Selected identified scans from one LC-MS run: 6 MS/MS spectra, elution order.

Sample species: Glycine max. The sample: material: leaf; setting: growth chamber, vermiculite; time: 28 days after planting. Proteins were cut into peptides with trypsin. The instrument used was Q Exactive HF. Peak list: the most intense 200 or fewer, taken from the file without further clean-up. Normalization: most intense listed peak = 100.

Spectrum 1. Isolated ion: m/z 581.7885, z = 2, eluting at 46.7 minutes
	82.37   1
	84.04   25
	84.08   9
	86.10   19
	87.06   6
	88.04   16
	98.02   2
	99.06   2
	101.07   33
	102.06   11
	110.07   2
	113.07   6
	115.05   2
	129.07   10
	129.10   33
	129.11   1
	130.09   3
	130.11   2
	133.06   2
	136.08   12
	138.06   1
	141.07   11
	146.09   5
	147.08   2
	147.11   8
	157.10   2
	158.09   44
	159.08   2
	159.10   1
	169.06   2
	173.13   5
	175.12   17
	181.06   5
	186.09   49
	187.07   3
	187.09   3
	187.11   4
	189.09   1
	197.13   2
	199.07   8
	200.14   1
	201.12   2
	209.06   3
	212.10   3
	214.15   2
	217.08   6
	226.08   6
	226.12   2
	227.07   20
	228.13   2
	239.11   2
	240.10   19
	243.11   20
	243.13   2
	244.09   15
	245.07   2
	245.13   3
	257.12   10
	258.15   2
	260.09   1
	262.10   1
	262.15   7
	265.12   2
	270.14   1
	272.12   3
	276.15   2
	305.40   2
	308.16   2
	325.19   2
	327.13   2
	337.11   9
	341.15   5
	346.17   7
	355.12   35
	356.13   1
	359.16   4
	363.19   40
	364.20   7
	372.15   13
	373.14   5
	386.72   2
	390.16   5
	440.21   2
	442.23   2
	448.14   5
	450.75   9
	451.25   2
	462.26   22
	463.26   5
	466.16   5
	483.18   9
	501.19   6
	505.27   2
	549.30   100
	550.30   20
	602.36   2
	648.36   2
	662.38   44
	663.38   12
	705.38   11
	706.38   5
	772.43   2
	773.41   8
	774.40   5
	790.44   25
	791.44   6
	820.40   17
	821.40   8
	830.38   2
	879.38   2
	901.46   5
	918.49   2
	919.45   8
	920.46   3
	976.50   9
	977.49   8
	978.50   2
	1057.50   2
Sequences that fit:
1. EDQQISVTSR	0.99
Molecular formula: C46H79N15O20
Observed mass: 1161.562 Da
Order not fixed by the main ion series: E1-D2
Fragment ions: y5 549.30, y6 662.38, y1-NH3 158.09, y3 363.19, b3-H2O 355.12, imm. Q 101.07, imm. E-H2O 84.04, y7 790.44, y4 462.26, b2-H2O 227.07, y5 13C 550.30, imm. L/I 86.10, y1 175.12, imm. D 88.04, int(DQ) 244.09, int(DQQ) 372.15, y6 13C 663.38, a1 102.06, int(QQ) 257.12, y8-H2O 2+ 450.75, b4-H2O 483.18, y7-NH3 773.41, y2 262.15, y3-NH3 346.17, y3 13C 364.20, y7 13C 791.44, b4 501.19, a2 217.08, b3 373.14, y4 13C 463.26, int(IS-CO) 173.13, y8-NH3 901.46, int(SV) 187.11, y2-NH3 245.13, b2 245.07, y8 918.49, y8-H2O 2+ 13C 451.25, y7-H2O 772.43, int(IS) 201.12, y7-H2O 2+ 386.72, int(TS) 189.09, y1-NH3 13C 159.10, b3-H2O 13C 356.13, imm. R 129.11

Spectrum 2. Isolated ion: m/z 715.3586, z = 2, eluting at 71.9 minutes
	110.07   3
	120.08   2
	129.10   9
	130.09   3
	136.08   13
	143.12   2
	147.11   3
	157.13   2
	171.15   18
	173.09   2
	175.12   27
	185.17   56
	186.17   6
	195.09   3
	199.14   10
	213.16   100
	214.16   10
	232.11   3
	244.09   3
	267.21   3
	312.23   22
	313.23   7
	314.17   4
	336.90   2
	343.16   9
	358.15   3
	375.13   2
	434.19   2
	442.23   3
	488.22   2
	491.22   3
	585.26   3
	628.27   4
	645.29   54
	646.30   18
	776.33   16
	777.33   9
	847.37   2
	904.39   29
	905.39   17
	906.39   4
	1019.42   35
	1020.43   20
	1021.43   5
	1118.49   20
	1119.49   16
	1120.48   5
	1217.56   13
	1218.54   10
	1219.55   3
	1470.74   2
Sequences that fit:
1. IVVVDGAMPGGGSDR	0.99
Molecular formula: C59H100N18O21S
Protein's organism: Glycine max
Observed mass: 1428.703 Da
Order not fixed by the main ion series: I1-V2, P9-G10, G11-D14
Fragment ions: b2 213.16, a2 185.17, y7 645.29, y11 1019.42, y10 904.39, y1 175.12, b3 312.23, y11 13C 1020.43, y12 1118.49, int(VV-CO) 171.15, y7 13C 646.30, y10 13C 905.39, y8 776.33, y12 13C 1119.49, y13 1217.56, b2 13C 214.16, int(VV) 199.14, int(VDGA) 343.16, y8 13C 777.33, b3 13C 313.23, a2 13C 186.17, y11 13C2 1021.43, int(VVD) 314.17, y7-NH3 628.27, int(DGA) 244.09, y5 491.22, y9 847.37, int(DGAM) 375.13

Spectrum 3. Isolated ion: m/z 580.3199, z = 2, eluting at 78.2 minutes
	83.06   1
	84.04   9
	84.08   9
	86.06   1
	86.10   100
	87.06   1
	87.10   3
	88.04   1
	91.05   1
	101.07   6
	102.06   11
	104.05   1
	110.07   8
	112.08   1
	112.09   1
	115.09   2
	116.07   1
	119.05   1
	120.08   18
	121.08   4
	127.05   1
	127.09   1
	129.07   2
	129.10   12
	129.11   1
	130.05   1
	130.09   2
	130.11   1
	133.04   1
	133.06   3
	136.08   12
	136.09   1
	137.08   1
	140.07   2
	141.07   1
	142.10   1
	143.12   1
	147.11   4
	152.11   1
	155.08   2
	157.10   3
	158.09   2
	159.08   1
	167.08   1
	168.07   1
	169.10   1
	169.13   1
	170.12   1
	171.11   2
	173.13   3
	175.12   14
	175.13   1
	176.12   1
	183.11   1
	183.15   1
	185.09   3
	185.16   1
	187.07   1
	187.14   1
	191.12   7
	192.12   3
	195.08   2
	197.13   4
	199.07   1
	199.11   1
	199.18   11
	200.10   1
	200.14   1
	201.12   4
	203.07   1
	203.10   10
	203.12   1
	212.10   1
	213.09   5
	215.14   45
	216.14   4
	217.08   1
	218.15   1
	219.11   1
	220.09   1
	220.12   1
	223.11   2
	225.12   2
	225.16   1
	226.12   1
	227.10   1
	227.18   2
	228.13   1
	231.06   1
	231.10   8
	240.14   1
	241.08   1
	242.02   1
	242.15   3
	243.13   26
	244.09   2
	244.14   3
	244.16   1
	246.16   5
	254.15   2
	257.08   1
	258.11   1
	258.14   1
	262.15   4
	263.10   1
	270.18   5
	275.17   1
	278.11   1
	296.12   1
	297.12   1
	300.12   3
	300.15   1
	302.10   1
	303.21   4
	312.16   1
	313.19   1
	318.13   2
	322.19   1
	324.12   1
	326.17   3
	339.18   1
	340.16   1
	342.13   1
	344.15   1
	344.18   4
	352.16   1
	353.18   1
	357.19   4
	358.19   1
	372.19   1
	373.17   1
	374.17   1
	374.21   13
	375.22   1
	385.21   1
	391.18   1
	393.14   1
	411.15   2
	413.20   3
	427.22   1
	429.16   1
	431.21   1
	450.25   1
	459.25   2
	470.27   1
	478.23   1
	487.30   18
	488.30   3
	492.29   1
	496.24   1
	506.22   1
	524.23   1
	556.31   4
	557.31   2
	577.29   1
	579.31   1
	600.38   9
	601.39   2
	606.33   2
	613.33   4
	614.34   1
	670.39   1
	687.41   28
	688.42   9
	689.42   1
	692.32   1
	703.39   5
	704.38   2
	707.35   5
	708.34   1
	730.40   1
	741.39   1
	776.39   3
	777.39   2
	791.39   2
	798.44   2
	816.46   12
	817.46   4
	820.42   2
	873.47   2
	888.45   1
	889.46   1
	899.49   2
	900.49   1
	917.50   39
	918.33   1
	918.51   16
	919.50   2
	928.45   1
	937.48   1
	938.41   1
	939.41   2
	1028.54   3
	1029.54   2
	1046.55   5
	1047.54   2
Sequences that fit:
1. LETESLLQAR	0.99
Molecular formula: C49H86N14O18
Observed mass: 1158.625 Da
Order not fixed by the main ion series: none
Fragment ions: imm. L/I 86.10, a2 215.14, y8 917.50, y6 687.41, b2 243.13, y4 487.30, y8 13C 918.51, y1 175.12, y3 374.21, y7 816.46, imm. E 102.06, int(LL-CO) 199.18, int(ET-CO) 203.10, y6 13C 688.42, imm. E-H2O 84.04, y5 600.38, int(ET) 231.10, imm. Q 101.07, y9 1046.55, y2 246.16, int(ET-H2O) 213.09, y7 13C 817.46, a2 13C 216.14, int(SL) 201.12, y3-NH3 357.19, b3 344.18, b2 13C 244.14, int(TES-H2O) 300.12, int(LQ) 242.15, imm. L/I 13C 87.10, b3-H2O 326.17, y9-H2O 1028.54, int(SL-CO) 173.13, y4 13C 488.30, int(LL) 227.18, int(TES) 318.13, b2-H2O 225.12, y8 13C2 919.50, y1-NH3 158.09, y5 13C 601.39, y8 2+ 459.25, y8-H2O 899.49, y7-H2O 798.44, y9-H2O 13C 1029.54, y3 13C 375.22, y4-NH3 470.27, imm. R-NH3 112.09, int(SL-H2O) 183.11, y8-H2O 2+ 450.25, y8-H2O 13C 900.49, int(ES-H2O) 199.07, y1 13C 176.12, y3-NH3 13C 358.19, int(LQA) 313.19, y6 13C2 689.42, int(TESL) 431.21, y6-NH3 670.39, int(QA) 200.10, int(ES) 217.08

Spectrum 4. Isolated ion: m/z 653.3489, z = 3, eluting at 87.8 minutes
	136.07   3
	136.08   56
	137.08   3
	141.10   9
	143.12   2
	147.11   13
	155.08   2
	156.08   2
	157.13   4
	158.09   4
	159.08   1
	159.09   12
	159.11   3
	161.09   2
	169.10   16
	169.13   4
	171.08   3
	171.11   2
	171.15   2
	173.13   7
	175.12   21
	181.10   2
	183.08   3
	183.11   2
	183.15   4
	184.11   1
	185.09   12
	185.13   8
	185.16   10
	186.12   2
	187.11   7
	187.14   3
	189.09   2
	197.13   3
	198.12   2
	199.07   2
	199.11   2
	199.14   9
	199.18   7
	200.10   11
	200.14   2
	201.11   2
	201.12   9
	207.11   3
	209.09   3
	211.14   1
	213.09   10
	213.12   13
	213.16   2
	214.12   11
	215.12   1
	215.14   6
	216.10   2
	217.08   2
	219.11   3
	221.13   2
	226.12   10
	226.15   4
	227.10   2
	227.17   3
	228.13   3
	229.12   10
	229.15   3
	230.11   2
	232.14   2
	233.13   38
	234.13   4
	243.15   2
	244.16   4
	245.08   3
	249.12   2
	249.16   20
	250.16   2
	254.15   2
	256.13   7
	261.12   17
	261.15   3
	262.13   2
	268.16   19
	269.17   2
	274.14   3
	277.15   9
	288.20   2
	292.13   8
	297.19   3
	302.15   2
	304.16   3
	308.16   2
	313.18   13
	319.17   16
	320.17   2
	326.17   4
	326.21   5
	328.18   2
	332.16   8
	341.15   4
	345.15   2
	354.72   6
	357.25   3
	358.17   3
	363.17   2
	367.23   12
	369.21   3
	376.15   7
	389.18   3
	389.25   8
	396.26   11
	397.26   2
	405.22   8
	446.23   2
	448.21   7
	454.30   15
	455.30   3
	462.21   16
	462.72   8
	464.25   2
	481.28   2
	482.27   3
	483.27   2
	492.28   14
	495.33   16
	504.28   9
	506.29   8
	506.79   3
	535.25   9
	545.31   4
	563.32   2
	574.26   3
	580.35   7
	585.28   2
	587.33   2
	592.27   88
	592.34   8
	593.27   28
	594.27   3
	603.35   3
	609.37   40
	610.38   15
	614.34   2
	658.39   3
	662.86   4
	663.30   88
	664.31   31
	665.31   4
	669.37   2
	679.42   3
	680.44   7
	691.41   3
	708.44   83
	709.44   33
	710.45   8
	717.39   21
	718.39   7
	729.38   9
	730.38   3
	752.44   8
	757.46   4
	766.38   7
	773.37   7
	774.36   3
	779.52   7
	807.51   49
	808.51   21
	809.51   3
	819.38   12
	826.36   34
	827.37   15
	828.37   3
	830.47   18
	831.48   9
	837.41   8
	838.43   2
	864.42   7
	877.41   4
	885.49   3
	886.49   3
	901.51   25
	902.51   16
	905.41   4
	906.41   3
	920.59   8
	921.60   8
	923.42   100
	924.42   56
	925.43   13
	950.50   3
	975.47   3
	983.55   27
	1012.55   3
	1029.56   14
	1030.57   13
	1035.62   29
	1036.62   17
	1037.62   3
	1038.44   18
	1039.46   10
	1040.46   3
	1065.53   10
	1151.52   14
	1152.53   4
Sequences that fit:
1. KPAVVNVVIDPYAGSESGR	0.99
Molecular formula: C86H140N24O28
Observed mass: 1957.025 Da
Order not fixed by the main ion series: K1-P2
Fragment ions: y9 923.42, y6 592.27, y7 663.30, b7 708.44, y9 13C 924.42, imm. Y 136.08, b8 807.51, b6 609.37, int(PY-CO) 233.13, y8 826.36, b7 13C 709.44, y7 13C 664.31, b10 1035.62, y6 13C 593.27, y1 175.12, b8 13C 808.51, int(PAV) 268.16, y10 1038.44, b10 13C 1036.62, int(PY) 261.12, y9 2+ 462.21, int(PA) 169.10, y3 319.17, b5 495.33, b6 13C 610.38, y8 13C 827.37, y11 1151.52, int(VVN) 313.18, y9 13C2 925.43, int(DP-CO) 185.09, int(PAVV) 367.23, b4 396.26, int(VN) 214.12, int(VI-CO) 185.16, int(DP) 213.09, int(ID) 229.12, int(VV) 199.14, int(PA-CO) 141.10, int(ID-CO) 201.12, y5 535.25, int(YAG) 292.13, y9 2+ 13C 462.72, b6-NH3 592.34, b9 920.59, b7 13C2 710.45, b9 13C 921.60, y7 2+ 332.16, int(DPY) 376.15, a7 680.44, y4 448.21, b7 2+ 354.72, int(IDP) 326.17, y1-NH3 158.09, int(PY-CO) 13C 234.13, y7 13C2 665.31, y9-H2O 905.41, b2 226.15, y6 13C2 594.27, y8 13C2 828.37, b7-NH3 691.41, y9-H2O 13C 906.41, b3 297.19, b8 13C2 809.51, int(PYAG) 389.18, b10 13C2 1037.62, y6-H2O 574.26, imm. Y 13C 137.08, int(PAVVN) 481.28, int(PY) 13C 262.13, int(AV) 171.11, int(AV-CO) 143.12, y3-NH3 302.15, int(VI) 213.16, int(VID) 328.18, b4 13C 397.26, int(SE) 217.08, int(PAV) 13C 269.17, int(SE-H2O) 199.07, y3 13C 320.17, y4-NH3 2+ 216.10, y2 232.14, int(SE-CO) 189.09, int(VN-CO) 186.12, int(VV-CO) 171.15, int(VN) 13C 215.12

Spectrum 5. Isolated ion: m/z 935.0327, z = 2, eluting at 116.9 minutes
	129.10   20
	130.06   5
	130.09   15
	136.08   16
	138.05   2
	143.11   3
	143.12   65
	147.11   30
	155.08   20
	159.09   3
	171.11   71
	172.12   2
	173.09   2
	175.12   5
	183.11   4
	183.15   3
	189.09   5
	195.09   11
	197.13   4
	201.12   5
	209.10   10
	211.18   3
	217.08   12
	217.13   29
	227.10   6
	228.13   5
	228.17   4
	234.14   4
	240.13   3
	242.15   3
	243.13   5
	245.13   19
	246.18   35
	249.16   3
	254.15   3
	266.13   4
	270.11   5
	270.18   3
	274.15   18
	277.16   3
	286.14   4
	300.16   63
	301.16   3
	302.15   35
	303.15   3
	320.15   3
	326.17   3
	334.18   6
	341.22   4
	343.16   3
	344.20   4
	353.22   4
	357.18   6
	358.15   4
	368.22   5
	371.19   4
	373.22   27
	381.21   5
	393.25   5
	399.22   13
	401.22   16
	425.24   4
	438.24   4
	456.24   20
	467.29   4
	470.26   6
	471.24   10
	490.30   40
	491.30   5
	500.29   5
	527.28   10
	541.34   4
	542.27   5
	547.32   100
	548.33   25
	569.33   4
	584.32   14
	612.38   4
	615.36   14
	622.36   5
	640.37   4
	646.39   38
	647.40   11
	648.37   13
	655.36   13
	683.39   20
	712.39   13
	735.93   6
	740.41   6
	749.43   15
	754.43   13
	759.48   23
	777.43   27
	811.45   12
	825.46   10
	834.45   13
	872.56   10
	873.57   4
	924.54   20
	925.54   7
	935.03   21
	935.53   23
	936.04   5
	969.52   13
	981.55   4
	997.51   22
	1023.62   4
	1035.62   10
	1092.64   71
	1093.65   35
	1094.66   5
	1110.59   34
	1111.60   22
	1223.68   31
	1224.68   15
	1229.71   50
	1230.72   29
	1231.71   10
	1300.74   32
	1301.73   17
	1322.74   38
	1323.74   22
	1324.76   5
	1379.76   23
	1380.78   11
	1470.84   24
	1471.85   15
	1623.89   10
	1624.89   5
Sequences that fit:
1. GIEVGLAHGYLLVGPFVK	0.99
Molecular formula: C90H141N21O22
Observed mass: 1868.051 Da
Order not fixed by the main ion series: G1-I2
Fragment ions: y5 547.32, b2 171.11, y10 1092.64, a2 143.12, b3 300.16, y11 1229.71, y4 490.30, b13 1322.74, y6 646.39, y2 246.18, int(GPF) 302.15, y10 13C 1093.65, b11 1110.59, y12 1300.74, b12 1223.68, y1 147.11, y11 13C 1230.72, int(PF-CO) 217.13, b8 777.43, y5 13C 548.33, y14 1470.84, y7 759.48, precursor 2+ 13C 935.53, b14 1379.76, b13 13C 1323.74, b11 13C 1111.60, b10 997.51, precursor 2+ 935.03, int(GP) 155.08, b5 456.24, y1-H2O 129.10, int(PF) 245.13, int(VGPF) 401.22, imm. Y 136.08, b12 13C 1224.68, y1-NH3 130.09, a8 749.43, y14 13C 1471.85, y11 2+ 615.36, b4 399.22, b9 834.45, b14 13C 1380.78, y6 13C 647.40, int(HG) 195.09, b16 1623.89, y9 1035.62, int(AH) 209.10, y8 872.56, int(HGYL) 471.24, y11 13C2 1231.71, int(GYL) 334.18, y14 2+ 735.93, b4-H2O 381.21, y4 13C 491.30, int(IE) 243.13, b7-H2O 622.36, b16 13C 1624.89, y3 393.25, y10 13C2 1094.66, precursor 2+ 13C2 936.04, b7 640.37, y8 13C 873.57, int(AHG) 266.13, int(HGY) 358.15, y2-H2O 228.17, b6 569.33, int(EVG) 286.14, b5-H2O 438.24, a6 541.34, int(VGLA) 341.22, int(PFV) 344.20, int(GLA) 242.15, int(VGP) 254.15, int(GPF) 13C 303.15, int(VGL) 270.18, b3 13C 301.16, int(YL-CO) 249.16, int(YL) 277.16, b2 13C 172.12

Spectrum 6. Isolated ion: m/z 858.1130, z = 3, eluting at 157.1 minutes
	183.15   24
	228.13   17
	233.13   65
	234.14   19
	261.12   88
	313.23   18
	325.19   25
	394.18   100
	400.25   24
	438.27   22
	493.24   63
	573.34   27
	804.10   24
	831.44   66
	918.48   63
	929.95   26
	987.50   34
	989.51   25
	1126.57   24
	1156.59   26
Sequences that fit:
1. YPLGGIISAIENAFHASPQIVC(+57.02)SK	0.90
Molecular formula: C116H182N30O34S
Observed mass: 2571.317 Da
Order not fixed by the main ion series: Y1-P2, L3-I7, S8-F14, P18-I20, S23-K24
Fragment ions: y3 394.18, b2 261.12, y7 831.44, a2 233.13, y4 493.24, y8 918.48, y17 2+ 929.95, y22 2+ 1156.59, y9 989.51, int(PLGG) 325.19, y10 1126.57, int(PQIV) 438.27, y2 234.14, int(LGG) 228.13